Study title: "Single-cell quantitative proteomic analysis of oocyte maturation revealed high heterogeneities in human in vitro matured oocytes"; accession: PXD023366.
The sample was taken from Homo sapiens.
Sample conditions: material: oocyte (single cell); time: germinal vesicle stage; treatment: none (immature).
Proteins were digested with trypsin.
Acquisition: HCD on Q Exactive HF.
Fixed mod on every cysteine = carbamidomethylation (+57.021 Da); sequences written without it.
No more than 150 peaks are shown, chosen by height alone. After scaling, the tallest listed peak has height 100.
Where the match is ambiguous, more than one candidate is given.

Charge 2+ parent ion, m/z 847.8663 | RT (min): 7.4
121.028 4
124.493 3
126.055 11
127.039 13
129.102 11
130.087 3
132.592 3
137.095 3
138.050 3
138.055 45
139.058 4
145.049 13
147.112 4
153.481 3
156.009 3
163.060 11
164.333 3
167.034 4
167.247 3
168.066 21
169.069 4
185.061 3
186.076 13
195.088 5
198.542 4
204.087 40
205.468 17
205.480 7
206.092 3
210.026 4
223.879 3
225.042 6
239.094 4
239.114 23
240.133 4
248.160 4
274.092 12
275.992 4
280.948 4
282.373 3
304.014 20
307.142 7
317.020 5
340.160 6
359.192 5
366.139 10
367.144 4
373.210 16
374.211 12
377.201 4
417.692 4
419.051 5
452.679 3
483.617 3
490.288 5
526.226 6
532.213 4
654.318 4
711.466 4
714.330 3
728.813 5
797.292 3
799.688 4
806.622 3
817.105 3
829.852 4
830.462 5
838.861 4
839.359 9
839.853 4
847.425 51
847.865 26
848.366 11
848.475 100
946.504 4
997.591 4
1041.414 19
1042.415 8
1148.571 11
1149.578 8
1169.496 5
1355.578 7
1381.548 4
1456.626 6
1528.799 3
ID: THTGEKPFSCNECK
Certainty: 99%
Lower-ranked matches: none found
Modified residues: only the fixed ones; Molecular formula: C69H107N21O25S2; Error: -0.5 ppm; Cleavages seen: 7 of 13; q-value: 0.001; Protein's organism: Homo sapiens; Precursor neutral mass: 1693.718 Da; Order not fixed by the main ion series: T1-H2, G4-E5, P7-F8, S9-E12
Fragment matches: {"847.865": "parent++", "239.114": "b2", "1041.414": "y8", "848.366": "parent++ isotope", "129.102": "y1-H2O", "839.359": "parent-NH3++", "1042.415": "y8 isotope", "1355.578": "y11", "307.142": "y2", "1456.626": "y12", "526.226": "b5", "340.160": "b3", "728.813": "y12++", "1169.496": "y9", "838.861": "parent-H2O++", "654.318": "b6", "839.853": "parent-NH3++ isotope", "147.112": "y1", "532.213": "y4-H2O", "797.292": "y6", "130.087": "y1-NH3"}